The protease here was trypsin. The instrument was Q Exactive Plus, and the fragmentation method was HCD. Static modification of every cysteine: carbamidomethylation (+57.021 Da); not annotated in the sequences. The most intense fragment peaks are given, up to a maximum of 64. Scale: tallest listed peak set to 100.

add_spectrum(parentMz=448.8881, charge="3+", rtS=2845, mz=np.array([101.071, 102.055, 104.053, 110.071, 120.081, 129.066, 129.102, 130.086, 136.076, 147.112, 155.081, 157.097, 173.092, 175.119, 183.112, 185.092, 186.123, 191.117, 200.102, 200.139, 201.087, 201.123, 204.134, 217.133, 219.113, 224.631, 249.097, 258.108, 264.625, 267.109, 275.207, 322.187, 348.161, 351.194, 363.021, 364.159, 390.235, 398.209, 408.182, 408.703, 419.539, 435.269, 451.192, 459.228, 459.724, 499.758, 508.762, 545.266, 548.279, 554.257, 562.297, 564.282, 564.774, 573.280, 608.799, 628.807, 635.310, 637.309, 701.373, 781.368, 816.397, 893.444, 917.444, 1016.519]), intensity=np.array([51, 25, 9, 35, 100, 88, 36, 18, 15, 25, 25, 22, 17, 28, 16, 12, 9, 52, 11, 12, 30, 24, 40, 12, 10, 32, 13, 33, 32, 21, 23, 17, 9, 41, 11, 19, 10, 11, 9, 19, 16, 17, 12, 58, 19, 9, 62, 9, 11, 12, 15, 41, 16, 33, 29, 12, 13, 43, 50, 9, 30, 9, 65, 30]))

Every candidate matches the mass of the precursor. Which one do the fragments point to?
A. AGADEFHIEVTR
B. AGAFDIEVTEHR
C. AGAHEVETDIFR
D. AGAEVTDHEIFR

Result: D, AGAEVTDHEIFR. Match counts for b and y ions: 6 for A, 7 for B, 8 for C and 16 for D.

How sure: confident, 99%
Fragment assignments:
101.071	a2
102.055	imm. E
110.071	imm. H
120.081	imm. F
129.066	b2
173.092	internal-AE-CO
175.119	y1
183.112	internal-VT-H2O
200.102	b3
201.087	internal-AE
201.123	internal-VT
249.097	internal-HE-H2O
258.108	internal-GAE
267.109	internal-HE
322.187	y2
351.194	y5^2+
408.703	y6^2+
435.269	y3
459.228	y7^2+
499.758	y8-H2O^2+
508.762	y8^2+
564.282	y9-H2O^2+
564.774	y9-NH3^2+
573.280	y9^2+
608.799	y10^2+
628.807	y11-NH3^2+
637.309	y11^2+
701.373	y5
816.397	y6
917.444	y7
1016.519	y8